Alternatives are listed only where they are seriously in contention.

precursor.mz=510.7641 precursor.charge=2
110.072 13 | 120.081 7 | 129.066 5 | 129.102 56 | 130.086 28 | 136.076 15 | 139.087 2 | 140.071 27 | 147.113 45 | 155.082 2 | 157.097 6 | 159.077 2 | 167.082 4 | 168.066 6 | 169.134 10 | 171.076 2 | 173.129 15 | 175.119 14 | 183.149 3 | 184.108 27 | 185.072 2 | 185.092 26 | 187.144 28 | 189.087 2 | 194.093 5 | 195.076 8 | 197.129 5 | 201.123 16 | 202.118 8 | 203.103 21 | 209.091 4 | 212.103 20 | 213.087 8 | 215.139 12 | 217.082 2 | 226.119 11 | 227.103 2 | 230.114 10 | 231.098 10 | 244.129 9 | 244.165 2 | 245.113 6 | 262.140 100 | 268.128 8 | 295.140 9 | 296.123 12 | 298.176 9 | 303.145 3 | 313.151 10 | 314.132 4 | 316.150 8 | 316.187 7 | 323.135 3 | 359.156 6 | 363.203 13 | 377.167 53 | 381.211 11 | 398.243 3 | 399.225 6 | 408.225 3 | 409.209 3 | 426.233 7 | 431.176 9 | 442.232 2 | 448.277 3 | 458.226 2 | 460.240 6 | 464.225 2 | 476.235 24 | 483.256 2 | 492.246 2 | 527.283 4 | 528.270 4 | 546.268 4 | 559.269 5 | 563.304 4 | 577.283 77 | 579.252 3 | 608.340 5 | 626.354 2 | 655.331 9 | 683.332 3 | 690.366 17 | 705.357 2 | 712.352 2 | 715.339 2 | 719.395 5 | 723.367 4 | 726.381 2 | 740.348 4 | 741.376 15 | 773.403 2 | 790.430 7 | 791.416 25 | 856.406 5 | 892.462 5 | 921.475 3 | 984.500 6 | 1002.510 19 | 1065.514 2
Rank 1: QTTITVDDK, probability 0.99
Mass error: +0.1 ppm | Intensity explained: 66% | Bond coverage: 8 of 8
Peak identities: y1-H2O (129.102); y1-NH3 (130.086); y1 (147.113); internal TV-CO (173.129); internal TT-H2O (185.092); internal TI-CO (187.144); internal TI-H2O (197.129); internal TV (201.123); a2 (202.118); internal TT (203.103); b2-H2O (212.103); b2-NH3 (213.087); internal TI (215.139); b2 (230.114); y2-H2O (244.129); y2-NH3 (245.113); y2 (262.140); internal TTI-H2O (298.176); b3-H2O (313.151); b3-NH3 (314.132); internal TVD (316.150); internal TTI (316.187); y3-H2O (359.156); y3 (377.167); b4-H2O (426.233); internal TVDD (431.176); y4-H2O (458.226); y4 (476.235); b5-H2O (527.283); b5-NH3 (528.270); y5-H2O (559.269); y5 (577.283); b6-H2O (626.354); y6 (690.366); b7-H2O (741.376); y7-H2O (773.403); y7 (791.416); b8-H2O (856.406); y8 (892.462)

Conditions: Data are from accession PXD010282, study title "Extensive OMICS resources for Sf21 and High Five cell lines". The study covers Spodoptera frugiperda and Trichoplusia ni. Recorded for this sample: strain: Sf21; material: cells; extract: tryptic peptides, high pH reversed-phase prefractionated; method: MaxQuant Andromeda peak list, HCD FTMS. Enzymatic digestion was performed using trypsin. Processing: isotope clusters collapsed and converted to charge 1; other peaks left as measured.